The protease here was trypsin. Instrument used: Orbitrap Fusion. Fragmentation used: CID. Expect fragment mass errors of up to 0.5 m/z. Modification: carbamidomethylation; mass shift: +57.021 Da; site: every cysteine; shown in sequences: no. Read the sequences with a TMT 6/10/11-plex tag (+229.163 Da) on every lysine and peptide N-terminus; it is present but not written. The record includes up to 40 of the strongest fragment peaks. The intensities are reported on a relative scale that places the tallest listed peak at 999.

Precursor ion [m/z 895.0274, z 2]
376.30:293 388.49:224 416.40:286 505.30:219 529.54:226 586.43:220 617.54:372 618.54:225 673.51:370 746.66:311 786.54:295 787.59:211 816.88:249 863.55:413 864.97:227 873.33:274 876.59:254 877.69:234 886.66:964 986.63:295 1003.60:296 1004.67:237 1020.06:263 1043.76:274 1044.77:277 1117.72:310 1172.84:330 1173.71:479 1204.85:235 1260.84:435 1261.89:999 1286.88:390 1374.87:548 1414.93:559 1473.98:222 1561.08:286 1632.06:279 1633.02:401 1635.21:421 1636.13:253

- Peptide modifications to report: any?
  No, there is none to report.

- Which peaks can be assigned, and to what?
  y1 376.30, y3 617.54, y4 746.66, y6 1003.60, y9 1260.84, b2 416.40, b3 529.54, b4 586.43, b5 673.51, b6 786.54, b8 1043.76, b9 1172.84, y6-NH3 986.63, a2 388.49, y6 isotope 1004.67

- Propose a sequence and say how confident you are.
  SVLGSIQEELQK
Match probability: 99%
Not ruled out: none

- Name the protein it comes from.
  Inactive ADP-ribosyltransferase ARH2 (Adprhl1, Q8BGK2), residues 27 to 38.

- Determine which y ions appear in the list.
  y1, y3, y4, y6 and y9.